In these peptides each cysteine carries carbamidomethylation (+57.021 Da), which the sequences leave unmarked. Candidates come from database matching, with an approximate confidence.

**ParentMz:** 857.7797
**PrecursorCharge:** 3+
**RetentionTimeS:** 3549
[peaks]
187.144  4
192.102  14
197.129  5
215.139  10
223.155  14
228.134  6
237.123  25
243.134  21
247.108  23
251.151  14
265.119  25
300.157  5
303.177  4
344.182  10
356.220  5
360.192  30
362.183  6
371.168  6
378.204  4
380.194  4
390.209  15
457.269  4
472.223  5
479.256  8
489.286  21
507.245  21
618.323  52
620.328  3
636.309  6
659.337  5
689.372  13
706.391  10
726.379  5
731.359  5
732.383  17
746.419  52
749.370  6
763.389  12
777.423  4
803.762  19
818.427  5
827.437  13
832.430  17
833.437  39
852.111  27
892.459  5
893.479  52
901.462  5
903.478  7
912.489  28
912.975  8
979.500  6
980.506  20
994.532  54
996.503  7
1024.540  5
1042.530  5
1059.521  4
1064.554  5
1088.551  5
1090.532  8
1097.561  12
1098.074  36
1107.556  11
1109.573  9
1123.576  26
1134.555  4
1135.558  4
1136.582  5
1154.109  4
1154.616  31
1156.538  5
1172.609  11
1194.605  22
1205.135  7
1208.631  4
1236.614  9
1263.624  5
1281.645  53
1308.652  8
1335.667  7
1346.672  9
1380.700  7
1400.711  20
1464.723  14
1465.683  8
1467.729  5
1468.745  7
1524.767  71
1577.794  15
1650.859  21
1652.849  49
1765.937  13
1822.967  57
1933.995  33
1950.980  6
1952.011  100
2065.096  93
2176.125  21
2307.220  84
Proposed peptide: YTLELEGLKGSVSAETFKEVSQR - almost certain, 99%
PTMs: none
Chemical formula: C113H183N29O39
Calculated mass: 2570.3228 Da
Precursor mass error: -2.1 ppm
Intensity explained: 69%
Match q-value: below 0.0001
Protein: 60S ribosomal protein L27 (SMACR_02509, A0A8S8ZN93)
Order taken from the database: Y1-T2, Q22-R23
Peaks accounted for:
  187.144 internal TL-CO
  197.129 internal TL-H2O
  215.139 internal TL
  237.123 a2
  243.134 internal LE
  247.108 b2-H2O
  265.119 b2
  300.157 internal LEG
  303.177 y2
  344.182 internal TLE
  356.220 internal LEL
  360.192 b3-H2O
  378.204 b3
  390.209 y3
  457.269 internal TLEL
  489.286 y4
  507.245 b4
  618.323 y5
  620.328 b5
  689.372 b13(2+)
  731.359 b6-H2O
  746.419 y6
  749.370 b6
  818.427 y15-NH3(2+)
  852.111 prec-NH3(3+)
  893.479 y7
  901.462 b8-H2O
  903.478 y17-NH3(2+)
  994.532 y8
  1024.540 y19-NH3(2+)
  1088.551 y20-H2O(2+)
  1097.561 y20(2+)
  1123.576 y9
  1154.109 y21(2+)
  1194.605 y10
  1263.624 y11-H2O
  1281.645 y11
  1380.700 y12
  1467.729 y13
  1468.745 y13 iso1
  1524.767 y14
  1577.794 b15
  1652.849 y15
  1765.937 y16
  1822.967 y17
  1933.995 y18-H2O
  1952.011 y18
  2065.096 y19
  2176.125 y20-H2O
  2307.220 y21
Probable second peptide in the scan: RTFTTVADNQQTVQFPVFQGER, charge 3, m/z 857.10; its peaks: y5 636.309, b6 706.391, b7 777.423, y7 832.430, y8 979.500, y9 1107.556, b10 1134.555

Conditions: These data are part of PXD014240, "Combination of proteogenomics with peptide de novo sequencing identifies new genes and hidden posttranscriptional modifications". The biological material was derived from Sordaria macrospora. The sample: strain: R19027 (wild type); genotype: wild type; genome: PRJNA391581; material: mycelium; time: 7 days; medium: BMM liquid medium; method: trypsin digestion, pH 8. Proteolysis was carried out with trypsin.